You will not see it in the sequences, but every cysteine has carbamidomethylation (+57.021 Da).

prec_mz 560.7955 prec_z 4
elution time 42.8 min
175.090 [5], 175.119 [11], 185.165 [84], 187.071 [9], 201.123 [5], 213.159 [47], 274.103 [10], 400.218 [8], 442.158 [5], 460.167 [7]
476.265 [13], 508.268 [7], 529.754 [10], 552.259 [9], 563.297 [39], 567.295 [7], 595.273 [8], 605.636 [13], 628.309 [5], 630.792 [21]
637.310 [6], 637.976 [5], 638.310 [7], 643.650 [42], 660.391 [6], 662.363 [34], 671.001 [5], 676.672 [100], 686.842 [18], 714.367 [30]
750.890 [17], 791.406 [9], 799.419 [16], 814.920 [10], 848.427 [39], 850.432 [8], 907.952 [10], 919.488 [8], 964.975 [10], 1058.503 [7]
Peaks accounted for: 175.119 y1 +R, 508.268 y8(2+), 637.310 y10(2+) +T[Formyl]E, 686.842 y11(2+) +V, 750.890 y12(2+) +K, 814.920 y13(2+) +Q, 850.432 y14(2+) +A, 567.295 y14(3+), 907.952 y15(2+) +D, 605.636 y15(3+), 964.975 y16(2+) +N, 643.650 y16(3+), 676.672 y17(3+) +V, 714.367 y18(3+) +L, 213.159 b2 +VL, 400.218 y3-NH3, 628.309 y10-H2O(2+), 185.165 a2, 187.071 internal DA
Best hit: VLVNDAQKVT[Formyl]EGQQERLER
Chance of being right: 0.85
Lower-ranked matches: none
Monoisotopic mass: 2239.1557 Da | Precursor mass error: -1.2 ppm | Explained intensity: 62% | Source protein: Transcription intermediary factor 1-beta (TRIM28, Q13263) | Residues: 312-330 | Measured neutral mass: 2239.153 Da

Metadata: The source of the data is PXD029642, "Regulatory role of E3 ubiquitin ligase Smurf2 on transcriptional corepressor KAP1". Origin (species): Homo sapiens. Conditions of this sample: strain: HEK293T; material: cells; genotype: FLAG-KAP1 overexpression. Peptides were produced with trypsin as the protease. Instrument = Q Exactive; fragmentation = HCD.